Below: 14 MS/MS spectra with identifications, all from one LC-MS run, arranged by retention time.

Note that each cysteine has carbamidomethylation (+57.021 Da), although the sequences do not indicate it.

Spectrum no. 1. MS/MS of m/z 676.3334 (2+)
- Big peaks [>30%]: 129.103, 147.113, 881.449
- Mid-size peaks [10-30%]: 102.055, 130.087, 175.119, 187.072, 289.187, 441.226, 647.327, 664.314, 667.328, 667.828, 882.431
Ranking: {"EGLGNPHATGEAAK": "very likely, 90%"}
Theoretical neutral mass: 1350.6528 Da
Matched intensity: 88%
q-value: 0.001
Protein's organism: Myxococcus xanthus
Measured neutral mass: 1350.652 Da
Interpreted peaks:
y9+: 881.45
y1-H2O+: 129.10
y1+: 147.11
b2+: 187.07
p-NH3++: 667.83
y9++: 441.23
y3+: 289.19
y7+: 647.33
y1-NH3+: 130.09
p-H2O++: 667.33
a1+: 102.06

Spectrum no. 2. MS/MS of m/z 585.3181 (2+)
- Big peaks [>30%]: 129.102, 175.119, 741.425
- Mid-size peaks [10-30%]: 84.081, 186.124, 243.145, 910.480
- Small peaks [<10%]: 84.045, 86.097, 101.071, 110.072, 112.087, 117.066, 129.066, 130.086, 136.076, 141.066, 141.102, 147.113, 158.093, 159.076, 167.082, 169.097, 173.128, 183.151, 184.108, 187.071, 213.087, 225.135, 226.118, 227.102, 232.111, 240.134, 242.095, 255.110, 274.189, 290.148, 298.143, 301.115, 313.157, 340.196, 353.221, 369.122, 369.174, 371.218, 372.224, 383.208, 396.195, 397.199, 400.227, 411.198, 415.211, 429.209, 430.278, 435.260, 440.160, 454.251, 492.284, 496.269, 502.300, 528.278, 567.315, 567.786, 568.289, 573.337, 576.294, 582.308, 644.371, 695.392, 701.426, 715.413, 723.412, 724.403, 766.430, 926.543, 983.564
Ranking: {"GEGGKPAALVDR": "near certain, 99%"}
Theoretical neutral mass: 1168.6200 Da
Matched intensity: 45%
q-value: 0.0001
Protein's organism: Myxococcus xanthus
Measured neutral mass: 1168.622 Da
Interpreted peaks:
y7+: 741.43
y1+: 175.12
imm(K-NH3): 84.08
internal GGK: 243.15
a2+: 159.08
y6+: 644.37
b2+: 187.07
y10+: 983.56
internal PAA: 240.13
y10++: 492.28
y5+: 573.34
y1-NH3+: 158.09
imm(L/I): 86.10
internal PAAL: 353.22
internal PAALVD: 567.32
b5+: 429.21
y7-H2O+: 723.41
imm(R-NH3): 112.09
b5-H2O+: 411.20
y7++: 371.22
imm(E-H2O): 84.05
b4+: 301.12
internal GGKP: 340.20
y8++: 435.26
y9+: 926.54
y7-NH3+: 724.40
y2+: 290.15
y4+: 502.30

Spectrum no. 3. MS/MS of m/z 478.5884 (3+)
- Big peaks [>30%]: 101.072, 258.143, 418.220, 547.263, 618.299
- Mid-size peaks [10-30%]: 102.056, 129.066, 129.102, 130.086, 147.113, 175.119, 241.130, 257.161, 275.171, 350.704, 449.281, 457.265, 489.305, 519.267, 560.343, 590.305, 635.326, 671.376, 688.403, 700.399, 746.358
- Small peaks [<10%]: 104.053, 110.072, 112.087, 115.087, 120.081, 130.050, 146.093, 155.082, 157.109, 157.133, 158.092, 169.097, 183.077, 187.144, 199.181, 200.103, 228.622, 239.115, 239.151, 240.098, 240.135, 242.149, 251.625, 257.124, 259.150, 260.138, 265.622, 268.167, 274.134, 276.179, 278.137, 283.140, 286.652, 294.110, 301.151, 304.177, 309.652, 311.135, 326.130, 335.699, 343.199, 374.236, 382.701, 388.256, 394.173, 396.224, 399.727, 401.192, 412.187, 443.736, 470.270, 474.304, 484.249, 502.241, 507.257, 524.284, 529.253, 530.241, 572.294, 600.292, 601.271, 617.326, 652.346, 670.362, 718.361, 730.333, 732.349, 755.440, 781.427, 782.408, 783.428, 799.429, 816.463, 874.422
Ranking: {"RFNEAQQATIQK": "near certain, 99%"}
Theoretical neutral mass: 1432.7423 Da
Matched intensity: 69%
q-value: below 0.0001
Protein's organism: Myxococcus xanthus
Measured neutral mass: 1432.743 Da
Interpreted peaks:
b4+: 547.26
b5+: 618.30
imm(Q): 101.07
y2-NH3+: 258.14
b3+: 418.22
y5+: 560.34
y2+: 275.17
y1-H2O+: 129.10
a4+: 519.27
b6+: 746.36
imm(E): 102.06
y2-H2O+: 257.16
y1+: 147.11
y4+: 489.31
y6-NH3+: 671.38
y6+: 688.40
a5+: 590.31
y1-NH3+: 130.09
b11-H2O++: 635.33
y7-NH3+: 799.43
y3+: 388.26
b5++: 309.65
b4++: 274.13
internal AQ: 200.10
b2+: 304.18
internal IQ: 242.15
y7-H2O++: 399.73
a6+: 718.36
b4-NH3+: 530.24
y6-H2O++: 335.70
b4-NH3++: 265.62
imm(F): 120.08
internal QAT-H2O: 283.14
y7+: 816.46
b5-H2O+: 600.29
b4-H2O+: 529.25
internal TIQ: 343.20
internal QAT: 301.15
b5-NH3+: 601.27
b7+: 874.42
internal QQ: 257.12
b3-NH3+: 401.19
imm(R-NH3): 112.09
a2+: 276.18

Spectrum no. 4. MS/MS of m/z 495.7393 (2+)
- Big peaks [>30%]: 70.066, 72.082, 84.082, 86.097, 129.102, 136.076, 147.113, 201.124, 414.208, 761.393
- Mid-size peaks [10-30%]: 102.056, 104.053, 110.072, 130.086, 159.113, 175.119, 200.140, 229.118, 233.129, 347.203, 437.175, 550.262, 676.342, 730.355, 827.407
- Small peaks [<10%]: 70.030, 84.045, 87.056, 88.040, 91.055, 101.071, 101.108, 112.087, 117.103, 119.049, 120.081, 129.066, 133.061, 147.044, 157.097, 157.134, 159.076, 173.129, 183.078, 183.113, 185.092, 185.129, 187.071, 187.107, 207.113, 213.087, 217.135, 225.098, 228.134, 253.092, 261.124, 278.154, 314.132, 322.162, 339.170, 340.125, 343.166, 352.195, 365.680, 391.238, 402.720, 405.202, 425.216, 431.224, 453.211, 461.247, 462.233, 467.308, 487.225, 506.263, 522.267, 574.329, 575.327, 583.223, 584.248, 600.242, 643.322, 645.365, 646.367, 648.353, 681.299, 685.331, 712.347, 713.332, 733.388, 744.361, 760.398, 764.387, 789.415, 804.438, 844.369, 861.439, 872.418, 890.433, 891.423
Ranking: {"YPSHDIMK": "near certain, 99%"}
Theoretical neutral mass: 989.4641 Da
Matched intensity: 60%
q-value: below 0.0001
Protein's organism: Myxococcus xanthus
Measured neutral mass: 989.464 Da
Interpreted peaks:
imm(Y): 136.08
imm(P): 70.07
y1-H2O+: 129.10
y7++: 414.21
y1+: 147.11
imm(K-NH3): 84.08
imm(L/I): 86.10
y1-NH3+: 130.09
y6+: 730.36
y7+: 827.41
imm(H): 110.07
a2+: 233.13
imm(M): 104.05
internal PSHD: 437.18
internal PSHDI: 550.26
internal SHDI: 453.21
y5+: 643.32
internal PS: 185.09
y2+: 278.15
b2+: 261.12
internal SHD: 340.13
internal PSHDIM: 681.30
y3+: 391.24
y4+: 506.26
internal PS-CO: 157.10
b5+: 600.24
y5++: 322.16
y6++: 365.68
b6+: 713.33
internal SH: 225.10
internal HD: 253.09
imm(K): 101.11
p-NH3++: 487.23
y7-H2O++: 405.20
imm(D): 88.04
y6-H2O+: 712.35
a6+: 685.33
b7+: 844.37
Likely also present: VEDALNATR (2+, m/z 494.76): y1+ 175.12, b2+ 229.12, y3+ 347.20, y4+ 461.25, y5+ 574.33, y6+ 645.37, y7+ 760.40

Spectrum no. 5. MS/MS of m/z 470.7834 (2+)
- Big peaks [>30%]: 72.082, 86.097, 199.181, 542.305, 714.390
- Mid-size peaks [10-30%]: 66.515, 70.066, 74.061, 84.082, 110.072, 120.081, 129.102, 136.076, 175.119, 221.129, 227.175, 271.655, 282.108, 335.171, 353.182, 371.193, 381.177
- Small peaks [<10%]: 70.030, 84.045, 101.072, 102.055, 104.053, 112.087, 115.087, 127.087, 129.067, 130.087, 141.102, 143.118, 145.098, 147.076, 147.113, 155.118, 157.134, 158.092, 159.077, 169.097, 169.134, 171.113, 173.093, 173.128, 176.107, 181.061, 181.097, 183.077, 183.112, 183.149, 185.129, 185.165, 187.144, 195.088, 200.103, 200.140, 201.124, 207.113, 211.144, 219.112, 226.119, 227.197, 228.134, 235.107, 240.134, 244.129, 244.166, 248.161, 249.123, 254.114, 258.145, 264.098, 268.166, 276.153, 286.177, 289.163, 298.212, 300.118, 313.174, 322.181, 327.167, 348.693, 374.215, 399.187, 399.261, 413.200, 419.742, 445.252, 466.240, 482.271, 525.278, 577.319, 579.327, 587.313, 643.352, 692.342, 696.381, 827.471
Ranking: {"LLATPAAQR": "near certain, 99%"}
Theoretical neutral mass: 939.5502 Da
Matched intensity: 44%
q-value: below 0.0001
Protein's organism: Myxococcus xanthus
Measured neutral mass: 939.552 Da
Interpreted peaks:
imm(L/I): 86.10
a2+: 199.18
y7+: 714.39
y5+: 542.31
b2+: 227.18
imm(P): 70.07
imm(T): 74.06
y1+: 175.12
y5++: 271.66
y6+: 643.35
b3+: 298.21
imm(Q-NH3): 84.05
imm(Q): 101.07
y5-NH3+: 525.28
y7-H2O+: 696.38
y8+: 827.47
y4+: 445.25
internal PAA: 240.13
y1-NH3+: 158.09
y7-H2O++: 348.69
imm(R-NH3): 112.09
y6-H2O++: 313.17
internal LAT: 286.18
y6++: 322.18
y3+: 374.22
internal LAT-H2O: 268.17
b4+: 399.26

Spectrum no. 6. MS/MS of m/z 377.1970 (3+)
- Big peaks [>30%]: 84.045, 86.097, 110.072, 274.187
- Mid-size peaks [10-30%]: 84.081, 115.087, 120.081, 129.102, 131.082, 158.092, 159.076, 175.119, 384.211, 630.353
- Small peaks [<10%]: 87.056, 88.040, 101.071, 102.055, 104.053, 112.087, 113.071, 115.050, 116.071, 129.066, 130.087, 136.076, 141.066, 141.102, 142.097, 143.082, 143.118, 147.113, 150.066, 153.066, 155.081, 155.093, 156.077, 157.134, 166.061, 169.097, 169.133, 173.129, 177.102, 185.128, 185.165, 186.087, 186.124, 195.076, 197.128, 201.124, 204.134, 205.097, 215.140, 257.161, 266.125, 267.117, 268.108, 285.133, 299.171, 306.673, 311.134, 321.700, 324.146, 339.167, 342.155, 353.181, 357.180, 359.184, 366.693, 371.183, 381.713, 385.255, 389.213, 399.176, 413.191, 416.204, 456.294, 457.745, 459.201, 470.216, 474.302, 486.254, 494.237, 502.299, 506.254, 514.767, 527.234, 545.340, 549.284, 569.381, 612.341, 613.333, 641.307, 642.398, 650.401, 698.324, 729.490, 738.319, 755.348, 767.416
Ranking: {"TGGFHQLDVR": "near certain, 99%"}
Theoretical neutral mass: 1128.5676 Da
Matched intensity: 68%
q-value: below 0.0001
Protein's organism: Myxococcus xanthus
Measured neutral mass: 1128.569 Da
Interpreted peaks:
y2+: 274.19
imm(H): 110.07
imm(Q-NH3): 84.05
imm(L/I): 86.10
imm(F): 120.08
y1+: 175.12
y5+: 630.35
y6++: 384.21
a2+: 131.08
y1-NH3+: 158.09
b2+: 159.08
internal GF-CO: 177.10
y9++: 514.77
b7++: 371.18
y4+: 502.30
internal HQLD: 494.24
y3+: 389.21
y6+: 767.42
internal GGFH: 399.18
imm(Q): 101.07
internal HQ: 266.13
b2-H2O+: 141.07
internal GG-CO: 87.06
internal FH: 285.13
y5-NH3+: 613.33
internal GFH: 342.16
y2-NH3+: 257.16
imm(D): 88.04
internal GG: 115.05
y8++: 486.25
y9-NH3++: 506.25
internal GF: 205.10
y5-H2O+: 612.34
imm(R-NH3): 112.09
y7++: 457.75
y5-H2O++: 306.67
internal FHQ: 413.19
internal QLD: 357.18
internal GFHQ: 470.22

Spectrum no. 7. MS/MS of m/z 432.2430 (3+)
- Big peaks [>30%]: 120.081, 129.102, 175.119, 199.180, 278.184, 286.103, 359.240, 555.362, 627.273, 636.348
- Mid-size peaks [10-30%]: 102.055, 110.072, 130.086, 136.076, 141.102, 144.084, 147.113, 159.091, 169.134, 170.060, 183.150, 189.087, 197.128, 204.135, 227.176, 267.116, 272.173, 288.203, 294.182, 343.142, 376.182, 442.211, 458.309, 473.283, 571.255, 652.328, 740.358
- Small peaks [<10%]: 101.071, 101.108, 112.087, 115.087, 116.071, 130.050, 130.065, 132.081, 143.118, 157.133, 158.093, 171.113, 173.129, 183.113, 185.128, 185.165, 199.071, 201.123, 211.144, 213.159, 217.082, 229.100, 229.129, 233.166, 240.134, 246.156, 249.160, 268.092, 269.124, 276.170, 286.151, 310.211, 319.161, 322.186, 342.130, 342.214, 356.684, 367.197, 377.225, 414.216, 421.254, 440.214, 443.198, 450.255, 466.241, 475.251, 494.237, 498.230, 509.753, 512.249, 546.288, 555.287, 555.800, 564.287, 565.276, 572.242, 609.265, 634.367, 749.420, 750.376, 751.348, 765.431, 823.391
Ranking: {"ERPEDIPVLAR": "near certain, 99%"}
Theoretical neutral mass: 1293.7041 Da
Matched intensity: 32%
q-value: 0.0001
Protein's organism: Myxococcus xanthus
Measured neutral mass: 1293.707 Da
Interpreted peaks:
b5+: 627.27
y5+: 555.36
y3+: 359.24
y1+: 175.12
y5++: 278.18
y4+: 458.31
b6+: 740.36
a1+: 102.06
b2+: 286.15
b2-NH3+: 269.12
y2+: 246.16
b5-H2O+: 609.27
internal PED: 342.13
y1-NH3+: 158.09
imm(R-NH3): 112.09
internal IPV: 310.21
b4-H2O+: 494.24
y3-NH3+: 342.21
internal RPED: 498.23
b4+: 512.25
y2-NH3+: 229.13

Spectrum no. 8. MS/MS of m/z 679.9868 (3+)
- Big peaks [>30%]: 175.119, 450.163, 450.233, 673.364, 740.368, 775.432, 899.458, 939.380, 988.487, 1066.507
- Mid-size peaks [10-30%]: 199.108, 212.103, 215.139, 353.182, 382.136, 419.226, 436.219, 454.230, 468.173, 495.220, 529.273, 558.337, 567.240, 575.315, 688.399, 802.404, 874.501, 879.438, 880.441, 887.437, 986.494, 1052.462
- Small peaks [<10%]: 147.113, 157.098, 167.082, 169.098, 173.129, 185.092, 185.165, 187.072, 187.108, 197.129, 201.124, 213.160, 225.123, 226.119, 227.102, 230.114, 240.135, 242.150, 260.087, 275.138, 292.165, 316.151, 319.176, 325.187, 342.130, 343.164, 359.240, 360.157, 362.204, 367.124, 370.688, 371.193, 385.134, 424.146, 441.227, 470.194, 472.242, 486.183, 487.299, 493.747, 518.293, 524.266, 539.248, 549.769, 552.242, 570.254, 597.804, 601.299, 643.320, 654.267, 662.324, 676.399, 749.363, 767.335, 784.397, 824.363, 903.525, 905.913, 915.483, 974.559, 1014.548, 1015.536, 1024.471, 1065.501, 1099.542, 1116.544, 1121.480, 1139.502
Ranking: {"DEHLGQSGDLSPEDAQALR": "near certain, 99%"}
Theoretical neutral mass: 2036.9399 Da
Matched intensity: 36%
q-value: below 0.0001
Protein's organism: Myxococcus xanthus
Measured neutral mass: 2036.939 Da
Interpreted peaks:
y8+: 899.46
y8++: 450.23
b9+: 939.38
y6+: 673.36
y1+: 175.12
y7+: 802.40
y5+: 558.34
y9+: 986.49
b3+: 382.14
b4+: 495.22
b10+: 1052.46
b11+: 1139.50
b11-H2O+: 1121.48
internal PED: 342.13
internal SGD: 260.09
y9++: 493.75
y4+: 487.30
b5+: 552.24
b7+: 767.34
y7-H2O+: 784.40
y3+: 359.24
b9++: 470.19
b11++: 570.25
internal DLS: 316.15
y8-H2O++: 441.23
a10+: 1024.47

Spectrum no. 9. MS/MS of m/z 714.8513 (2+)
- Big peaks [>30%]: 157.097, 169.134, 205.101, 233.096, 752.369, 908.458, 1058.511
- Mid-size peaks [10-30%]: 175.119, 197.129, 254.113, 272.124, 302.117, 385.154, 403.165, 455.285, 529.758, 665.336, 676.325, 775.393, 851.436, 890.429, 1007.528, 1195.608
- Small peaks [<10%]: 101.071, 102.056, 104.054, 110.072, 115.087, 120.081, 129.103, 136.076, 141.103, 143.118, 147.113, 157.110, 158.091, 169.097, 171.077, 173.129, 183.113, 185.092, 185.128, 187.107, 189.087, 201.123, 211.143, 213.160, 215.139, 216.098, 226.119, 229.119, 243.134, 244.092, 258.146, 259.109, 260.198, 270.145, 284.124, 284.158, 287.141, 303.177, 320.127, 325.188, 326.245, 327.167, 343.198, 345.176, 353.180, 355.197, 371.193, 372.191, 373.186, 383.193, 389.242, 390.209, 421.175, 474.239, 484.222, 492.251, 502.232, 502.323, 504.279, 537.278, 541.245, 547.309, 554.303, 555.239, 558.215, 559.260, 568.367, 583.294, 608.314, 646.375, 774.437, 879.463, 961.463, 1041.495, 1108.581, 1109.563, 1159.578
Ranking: {"SSPVPADVGDLSER": "near certain, 99%"}
Theoretical neutral mass: 1427.6892 Da
Matched intensity: 27%
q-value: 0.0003
Protein's organism: Myxococcus xanthus
Measured neutral mass: 1427.688 Da
Interpreted peaks:
y10+: 1058.51
b3-H2O+: 254.11
y10++: 529.76
y1+: 175.12
b3+: 272.12
y7+: 775.39
y6+: 676.33
y8+: 890.43
a4+: 343.20
y9+: 961.46
b4+: 371.19
y4+: 504.28
internal PAD: 284.12
b4-H2O+: 353.18
y3-H2O+: 373.19
internal VPAD: 383.19
imm(E): 102.06
y1-H2O+: 157.11
internal SPV: 284.16
internal PADVGD: 555.24
y10-NH3+: 1041.50
y1-NH3+: 158.09
Likely also present: TMSTVGVSGAFSGAR (2+, m/z 714.35): b2+ 233.10, y3+ 303.18, b3+ 320.13, y4+ 390.21, b4+ 421.18, y5+ 537.28, y6+ 608.31, y7+ 665.34, y8+ 752.37, y9+ 851.44, y10+ 908.46, y11+ 1007.53, y12+ 1108.58, y13+ 1195.61

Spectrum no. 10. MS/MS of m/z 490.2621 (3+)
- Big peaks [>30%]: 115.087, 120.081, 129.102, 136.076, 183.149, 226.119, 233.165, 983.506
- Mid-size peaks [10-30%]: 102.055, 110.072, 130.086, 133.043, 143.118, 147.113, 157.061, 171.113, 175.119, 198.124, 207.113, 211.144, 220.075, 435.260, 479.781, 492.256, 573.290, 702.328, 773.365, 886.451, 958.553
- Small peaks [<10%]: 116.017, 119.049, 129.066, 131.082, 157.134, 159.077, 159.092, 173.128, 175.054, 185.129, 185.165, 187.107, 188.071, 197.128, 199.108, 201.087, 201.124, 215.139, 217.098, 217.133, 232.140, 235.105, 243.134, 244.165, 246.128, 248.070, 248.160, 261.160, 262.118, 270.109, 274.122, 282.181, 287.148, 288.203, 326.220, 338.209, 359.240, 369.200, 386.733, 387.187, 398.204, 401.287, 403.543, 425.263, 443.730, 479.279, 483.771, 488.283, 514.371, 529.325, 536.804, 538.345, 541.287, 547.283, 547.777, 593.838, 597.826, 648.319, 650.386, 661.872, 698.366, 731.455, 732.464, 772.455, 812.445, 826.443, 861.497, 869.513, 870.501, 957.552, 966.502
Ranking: {"LFPQPLAEGFHGR": "near certain, 99%"}
Theoretical neutral mass: 1467.7623 Da
Matched intensity: 35%
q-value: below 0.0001
Protein's organism: Myxococcus xanthus
Measured neutral mass: 1467.764 Da
Interpreted peaks:
imm(F): 120.08
y9+: 983.51
a2+: 233.17
y9++: 492.26
y7+: 773.37
imm(H): 110.07
y1+: 175.12
y5+: 573.29
imm(E): 102.06
y8+: 886.45
y6+: 702.33
y10-H2O++: 547.28
y10-NH3++: 547.78
y2+: 232.14
y3+: 369.20
b2+: 261.16
internal PLA: 282.18
y7++: 387.19
y8++: 443.73
y11+++: 403.54
y5++: 287.15

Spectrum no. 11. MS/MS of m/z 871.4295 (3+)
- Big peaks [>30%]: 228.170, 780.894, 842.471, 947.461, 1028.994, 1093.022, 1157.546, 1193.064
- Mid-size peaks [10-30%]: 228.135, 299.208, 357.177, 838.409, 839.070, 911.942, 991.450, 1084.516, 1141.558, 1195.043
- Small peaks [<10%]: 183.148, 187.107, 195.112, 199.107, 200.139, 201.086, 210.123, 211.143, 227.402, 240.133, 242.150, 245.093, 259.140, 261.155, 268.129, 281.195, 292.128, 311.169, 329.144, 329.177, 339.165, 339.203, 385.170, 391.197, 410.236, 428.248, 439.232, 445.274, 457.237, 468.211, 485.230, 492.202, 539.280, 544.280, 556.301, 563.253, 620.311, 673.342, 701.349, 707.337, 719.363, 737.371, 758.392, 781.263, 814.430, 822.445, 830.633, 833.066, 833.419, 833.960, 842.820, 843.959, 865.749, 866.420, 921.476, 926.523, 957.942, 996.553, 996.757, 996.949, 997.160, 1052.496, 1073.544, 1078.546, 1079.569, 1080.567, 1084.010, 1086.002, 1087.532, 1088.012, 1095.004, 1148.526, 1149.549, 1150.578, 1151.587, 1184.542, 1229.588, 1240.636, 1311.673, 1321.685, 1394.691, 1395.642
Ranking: {"VKAEQYAFDSQVVRPYYEYTR": "near certain, 99%"}
Theoretical neutral mass: 2611.2707 Da
Matched intensity: 63%
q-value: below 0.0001
Protein's organism: Myxococcus xanthus
Measured neutral mass: 2611.267 Da
Interpreted peaks:
y19++: 1193.06
y16++: 1028.99
y12++: 780.89
y15++: 947.46
y17++: 1093.02
b2+: 228.17
y18++: 1157.55
y13++: 838.41
internal QV: 228.14
y14++: 911.94
b3+: 299.21
y17-NH3++: 1084.52
y7+: 991.45
y3+: 439.23
internal AEQ: 329.14
y19-NH3++: 1184.54
b5+: 556.30
y17-H2O++: 1084.01
b4+: 428.25
internal AE: 201.09
b6+: 719.36
b3-H2O+: 281.20
b4-H2O+: 410.24
y18-H2O++: 1148.53
internal KA: 200.14
y9-NH3+: 1229.59
b2-NH3+: 211.14
b9+: 1052.50
b5-NH3+: 539.28
p-NH3+++: 865.75
b18++: 1087.53
y10++: 673.34
y11++: 737.37
internal QY: 292.13
y2-NH3+: 259.14

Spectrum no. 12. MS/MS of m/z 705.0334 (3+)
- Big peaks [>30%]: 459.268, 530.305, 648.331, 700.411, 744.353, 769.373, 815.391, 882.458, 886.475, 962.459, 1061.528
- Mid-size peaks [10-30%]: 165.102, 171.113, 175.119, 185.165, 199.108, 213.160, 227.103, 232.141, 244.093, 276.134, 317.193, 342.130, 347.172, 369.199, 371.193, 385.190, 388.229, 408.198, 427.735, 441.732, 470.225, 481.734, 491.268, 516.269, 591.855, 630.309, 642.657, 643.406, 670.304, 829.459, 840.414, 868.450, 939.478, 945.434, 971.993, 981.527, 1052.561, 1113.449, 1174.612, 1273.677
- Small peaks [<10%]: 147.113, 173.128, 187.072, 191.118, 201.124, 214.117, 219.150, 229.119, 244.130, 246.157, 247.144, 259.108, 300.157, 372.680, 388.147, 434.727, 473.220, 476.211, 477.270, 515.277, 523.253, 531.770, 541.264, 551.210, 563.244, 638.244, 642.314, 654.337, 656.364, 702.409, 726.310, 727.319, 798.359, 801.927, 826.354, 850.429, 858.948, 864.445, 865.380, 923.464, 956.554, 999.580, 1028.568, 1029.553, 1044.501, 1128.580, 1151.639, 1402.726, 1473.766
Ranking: {"GIPEDKAEVIVFANNFHGR": "near certain, 99%"}
Theoretical neutral mass: 2112.0752 Da
Matched intensity: 53%
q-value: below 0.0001
Protein's organism: Myxococcus xanthus
Measured neutral mass: 2112.078 Da
Interpreted peaks:
y8+: 962.46
y7+: 815.39
y6+: 744.35
y9+: 1061.53
y17+++: 648.33
y2+: 232.14
y1+: 175.12
b9+: 939.48
y8++: 481.73
y17++: 971.99
y5+: 630.31
y3+: 369.20
b2+: 171.11
y4+: 516.27
y10+: 1174.61
internal PED: 342.13
internal PEDKAE: 670.30
internal PEDK: 470.23
internal PE: 227.10
y8-NH3+: 945.43
b10+: 1052.56
internal PE-CO: 199.11
internal VI-CO: 185.17
y7++: 408.20
b8+: 840.41
internal VI: 213.16
y11+: 1273.68
internal EV-CO: 201.12
y6++: 372.68
y7-NH3+: 798.36
internal PEDKA: 541.26
internal AEV: 300.16
y15++: 858.95
b11+: 1151.64
y8-NH3++: 473.22
y9-NH3+: 1044.50
y12+: 1402.73
y13+: 1473.77
internal VF: 247.14
internal DK: 244.13
internal VF-CO: 219.15
y16++: 923.46
internal EV: 229.12
y15-NH3++: 850.43

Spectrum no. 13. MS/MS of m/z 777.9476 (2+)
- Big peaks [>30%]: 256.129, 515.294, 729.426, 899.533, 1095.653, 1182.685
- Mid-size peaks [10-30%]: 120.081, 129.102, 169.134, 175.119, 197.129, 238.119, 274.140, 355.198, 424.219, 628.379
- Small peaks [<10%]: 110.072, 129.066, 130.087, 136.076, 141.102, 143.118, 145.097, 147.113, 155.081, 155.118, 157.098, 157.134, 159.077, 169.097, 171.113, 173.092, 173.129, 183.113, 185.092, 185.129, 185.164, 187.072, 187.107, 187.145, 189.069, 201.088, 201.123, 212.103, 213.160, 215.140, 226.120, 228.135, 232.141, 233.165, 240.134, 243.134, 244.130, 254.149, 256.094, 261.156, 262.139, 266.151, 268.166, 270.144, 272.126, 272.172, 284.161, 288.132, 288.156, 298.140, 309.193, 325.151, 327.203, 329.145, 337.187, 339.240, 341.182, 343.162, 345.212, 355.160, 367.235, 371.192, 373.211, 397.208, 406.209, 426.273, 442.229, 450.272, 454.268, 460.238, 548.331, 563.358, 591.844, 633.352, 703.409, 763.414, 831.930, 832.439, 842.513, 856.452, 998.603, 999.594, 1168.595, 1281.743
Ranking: {"ATTVSPVGITLPSVGR": "near certain, 99%"}
Theoretical neutral mass: 1553.8777 Da
Matched intensity: 71%
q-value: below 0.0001
Protein's organism: Myxococcus xanthus
Measured neutral mass: 1553.881 Da
Interpreted peaks:
y11+: 1095.65
y12+: 1182.69
b3-H2O+: 256.13
y9+: 899.53
y7+: 729.43
y5+: 515.29
b4-H2O+: 355.20
y1+: 175.12
internal PV-CO: 169.13
internal VG-CO: 129.10
internal PV: 197.13
y6+: 628.38
b3+: 274.14
y10+: 998.60
internal VSP: 284.16
internal TV: 201.12
internal VS-H2O: 169.10
y11++: 548.33
internal TV-CO: 173.13
b5-H2O+: 442.23
internal TVS-H2O: 270.14
b4+: 373.21
internal IT-CO: 187.15
internal TVS: 288.16
internal SP: 185.09
internal PVG: 254.15
y8+: 842.51
b2+: 173.09
internal VS: 187.11
b2-H2O+: 155.08
y2+: 232.14
b5+: 460.24
internal VG: 157.10
internal IT: 215.14
a4+: 345.21
y12++: 591.84
internal GI: 171.11
internal SVG-H2O: 226.12
internal SPVG: 341.18
y13+: 1281.74
internal PVGI: 367.24
y9++: 450.27
a2+: 145.10
internal GI-CO: 143.12
internal VSP-H2O: 266.15
internal TV-H2O: 183.11
internal SVG: 244.13

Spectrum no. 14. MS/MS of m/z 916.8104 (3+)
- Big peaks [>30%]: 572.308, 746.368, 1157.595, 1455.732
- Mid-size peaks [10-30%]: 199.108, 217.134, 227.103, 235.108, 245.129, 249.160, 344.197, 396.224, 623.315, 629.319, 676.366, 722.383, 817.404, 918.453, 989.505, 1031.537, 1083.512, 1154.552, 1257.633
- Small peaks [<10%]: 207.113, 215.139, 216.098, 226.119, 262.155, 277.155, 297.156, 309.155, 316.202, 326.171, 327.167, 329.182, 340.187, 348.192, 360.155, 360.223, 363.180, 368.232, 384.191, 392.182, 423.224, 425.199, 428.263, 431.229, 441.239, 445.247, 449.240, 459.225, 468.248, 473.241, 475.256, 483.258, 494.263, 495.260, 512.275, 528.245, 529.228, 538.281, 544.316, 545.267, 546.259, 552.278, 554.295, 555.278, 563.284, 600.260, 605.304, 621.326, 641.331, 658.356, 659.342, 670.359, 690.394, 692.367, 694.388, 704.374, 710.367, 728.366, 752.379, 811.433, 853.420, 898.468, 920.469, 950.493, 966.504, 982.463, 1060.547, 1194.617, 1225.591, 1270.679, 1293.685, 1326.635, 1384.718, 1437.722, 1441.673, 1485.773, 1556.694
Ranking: {"LDPFVPAASPQAVPTPELTAPSSDAAAK": "near certain, 99%"}
Theoretical neutral mass: 2747.4018 Da
Matched intensity: 43%
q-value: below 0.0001
Protein's organism: Myxococcus xanthus
Measured neutral mass: 2747.409 Da
Interpreted peaks:
y8+: 746.37
y15+: 1455.73
b5+: 572.31
b7-H2O+: 722.38
y13+: 1257.63
y13++: 629.32
y10+: 918.45
internal PFV: 344.20
y9+: 817.40
internal PQAV: 396.22
y11+: 1031.54
internal PQA: 297.16
internal DPF: 360.16
internal PEL: 340.19
b4+: 473.24
y15-H2O+: 1437.72
b13+: 1293.69
internal PAAS: 327.17
internal PAASPQ: 552.28
internal DPFV: 459.23
internal PELTA: 512.28
b9+: 898.47
y15++: 728.37
a5+: 544.32
b12+: 1194.62
b3+: 326.17
b5-H2O+: 554.30
y4+: 360.22
b8+: 811.43
internal PSSDAA: 529.23
a4+: 445.25
y5+: 475.26
Likely also present: YLDDTAATETFLEGMR (2+, m/z 916.92): b2+ 277.16, y3+ 363.18, b3+ 392.18, y5+ 605.30, y6+ 752.38, y7+ 853.42, y8+ 982.46, y9+ 1083.51, y10+ 1154.55, y11+ 1225.59, y12+ 1326.64, y14+ 1556.69

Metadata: Sample origin: Myxococcus xanthus DK 1622. Sample details: strain: DK1622 derivative. The proteins had been digested by trypsin. The instrument was Q Exactive.